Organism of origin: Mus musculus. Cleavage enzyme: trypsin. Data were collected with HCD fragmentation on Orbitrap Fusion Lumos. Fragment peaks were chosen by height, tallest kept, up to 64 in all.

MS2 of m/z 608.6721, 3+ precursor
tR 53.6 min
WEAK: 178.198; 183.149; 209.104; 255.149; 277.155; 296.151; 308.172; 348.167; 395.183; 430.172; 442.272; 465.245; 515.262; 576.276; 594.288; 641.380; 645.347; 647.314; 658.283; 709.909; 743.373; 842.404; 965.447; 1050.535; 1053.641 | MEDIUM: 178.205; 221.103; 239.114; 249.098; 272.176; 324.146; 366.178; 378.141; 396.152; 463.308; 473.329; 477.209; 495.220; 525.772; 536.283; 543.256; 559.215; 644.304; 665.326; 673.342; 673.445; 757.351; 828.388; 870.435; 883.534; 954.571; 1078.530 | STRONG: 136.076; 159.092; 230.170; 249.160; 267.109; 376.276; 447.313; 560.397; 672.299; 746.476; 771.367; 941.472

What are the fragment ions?
| m/z | ion |
|---|---|
| 376.276 | y1 +K(+229.16) |
| 447.313 | y2 +A |
| 560.397 | y3 +I |
| 746.476 | y4 +W |
| 883.534 | y5 +H |
| 442.272 | y5++ |
| 954.571 | y6 +A |
| 1053.641 | y7 +V |
| 641.380 | y9++ +EV |
| 709.909 | y10++ +H |
| 277.155 | b2 +LY |
| 543.256 | b4 +EH |
| 672.299 | b5 +E |
| 771.367 | b6 +V |
| 870.435 | b7 +V |
| 941.472 | b8 +A |
| 1078.530 | b9 +H |
| 249.160 | a2 |
| 515.262 | a4 |
| 644.304 | a5 |
| 743.373 | a6 |
| 1050.535 | a9 |
| 209.104 | int AH |
| 239.114 | int EH-CO |
| 249.098 | int EH-H2O |
| 267.109 | int EH |
| 296.151 | int HW-CO |
| 308.172 | int VAH |
| 324.146 | int HW |
| 348.167 | int HEV-H2O |
| 366.178 | int HEV |
| 378.141 | int EHE-H2O |
| 395.183 | int AHW |
| 396.152 | int EHE |
| 430.172 | int YEH |
| 465.245 | int HEVV |
| 495.220 | int EHEV |
| 559.215 | int YEHE |
| 136.076 | Y immonium |
| 159.092 | W immonium |
| 230.170 | intact tag |

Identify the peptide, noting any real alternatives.
LYEHEVVAHWIAK(+229.16)
Certainty: firm, 99%

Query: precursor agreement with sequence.
Theoretical m/z 608.6717; mass error +0.6 ppm.

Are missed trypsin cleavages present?
Missed cleavages: none.